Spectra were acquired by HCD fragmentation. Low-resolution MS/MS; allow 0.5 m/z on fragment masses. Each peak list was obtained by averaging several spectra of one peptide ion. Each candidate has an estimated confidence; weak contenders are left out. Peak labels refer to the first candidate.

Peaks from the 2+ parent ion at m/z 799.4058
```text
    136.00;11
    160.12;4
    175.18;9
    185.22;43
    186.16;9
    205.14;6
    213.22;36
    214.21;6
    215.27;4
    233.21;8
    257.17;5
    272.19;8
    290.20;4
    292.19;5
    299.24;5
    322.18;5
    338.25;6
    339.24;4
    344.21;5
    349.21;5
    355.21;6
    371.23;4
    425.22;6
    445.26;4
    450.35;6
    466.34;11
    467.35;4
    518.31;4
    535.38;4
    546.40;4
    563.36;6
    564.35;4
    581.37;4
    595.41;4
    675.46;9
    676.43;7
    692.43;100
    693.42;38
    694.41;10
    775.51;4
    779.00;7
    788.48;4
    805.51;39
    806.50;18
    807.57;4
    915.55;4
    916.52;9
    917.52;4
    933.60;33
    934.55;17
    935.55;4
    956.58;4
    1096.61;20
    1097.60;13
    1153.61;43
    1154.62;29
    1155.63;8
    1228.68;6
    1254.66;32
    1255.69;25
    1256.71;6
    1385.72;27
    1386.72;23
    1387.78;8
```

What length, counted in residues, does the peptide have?
It has 13 residues.

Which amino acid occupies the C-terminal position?
Residue: arginine (R).

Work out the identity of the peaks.
175.18 -> y1, 338.25 -> y2, 466.34 -> y3, 595.41 -> y4, 692.43 -> y5, 805.51 -> y6, 933.60 -> y7, 1096.61 -> y8, 1153.61 -> y9, 1254.66 -> y10, 1385.72 -> y11, 213.22 -> b2, 344.21 -> b3, 445.26 -> b4, 675.46 -> y5-NH3, 788.48 -> y6-NH3, 915.55 -> y7-H2O, 916.52 -> y7-NH3, 775.51 -> b7-H2O, 185.22 -> a2, 136.00 -> immonium Y, 693.42 -> y5 iso1, 806.50 -> y6 iso1, 917.52 -> y7-NH3 iso1, 934.55 -> y7 iso1, 1097.60 -> y8 iso1, 1154.62 -> y9 iso1, 1255.69 -> y10 iso1, 1386.72 -> y11 iso1

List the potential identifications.
IVMTGYQLPEQYR
ID confidence: very high